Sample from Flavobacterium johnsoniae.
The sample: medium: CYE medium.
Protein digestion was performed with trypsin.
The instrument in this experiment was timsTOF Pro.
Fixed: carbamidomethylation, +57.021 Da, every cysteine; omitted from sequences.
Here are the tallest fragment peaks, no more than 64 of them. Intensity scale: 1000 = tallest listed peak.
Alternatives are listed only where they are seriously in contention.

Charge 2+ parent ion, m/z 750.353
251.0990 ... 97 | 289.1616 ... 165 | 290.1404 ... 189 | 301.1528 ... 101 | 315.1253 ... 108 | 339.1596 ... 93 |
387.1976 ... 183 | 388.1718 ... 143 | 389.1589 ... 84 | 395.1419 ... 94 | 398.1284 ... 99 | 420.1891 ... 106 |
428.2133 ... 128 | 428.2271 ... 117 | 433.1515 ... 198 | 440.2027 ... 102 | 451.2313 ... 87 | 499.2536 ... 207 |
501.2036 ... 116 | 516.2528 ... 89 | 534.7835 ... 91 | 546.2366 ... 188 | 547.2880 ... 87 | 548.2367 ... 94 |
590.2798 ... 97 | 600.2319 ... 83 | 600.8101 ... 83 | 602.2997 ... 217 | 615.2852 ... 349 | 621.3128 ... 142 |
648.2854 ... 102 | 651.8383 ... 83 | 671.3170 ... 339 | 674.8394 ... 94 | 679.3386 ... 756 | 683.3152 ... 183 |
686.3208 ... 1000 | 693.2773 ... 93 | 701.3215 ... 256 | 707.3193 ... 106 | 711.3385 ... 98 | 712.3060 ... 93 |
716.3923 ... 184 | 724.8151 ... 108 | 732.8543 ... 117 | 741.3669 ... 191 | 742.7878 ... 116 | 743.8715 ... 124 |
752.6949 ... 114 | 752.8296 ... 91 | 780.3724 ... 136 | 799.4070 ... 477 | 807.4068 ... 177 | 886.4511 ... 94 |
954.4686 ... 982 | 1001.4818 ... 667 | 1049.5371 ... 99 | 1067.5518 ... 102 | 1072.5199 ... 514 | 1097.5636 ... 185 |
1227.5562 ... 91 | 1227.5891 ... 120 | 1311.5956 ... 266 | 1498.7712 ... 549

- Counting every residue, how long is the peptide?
  A total of 13 residues.

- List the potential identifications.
  ASNCIFQGNDVFK
Probability: 0.99

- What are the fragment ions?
  433.1515 [b4], 546.2366 [b5], 671.3170 [y11^2], 679.3386 [y6], 807.4068 [y7], 954.4686 [y8], 1049.5371 [y9-H2O], 1067.5518 [y9], 1227.5891 [y10]

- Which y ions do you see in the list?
  y6, y7, y8, y9, y10 and y11.

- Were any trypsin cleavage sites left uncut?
  No missed cleavages.

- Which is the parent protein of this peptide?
  S9 family peptidase (BKM63_08090, A0A1J7BVX4), residues 599 to 611 (not unique: other genes encoding it, 1).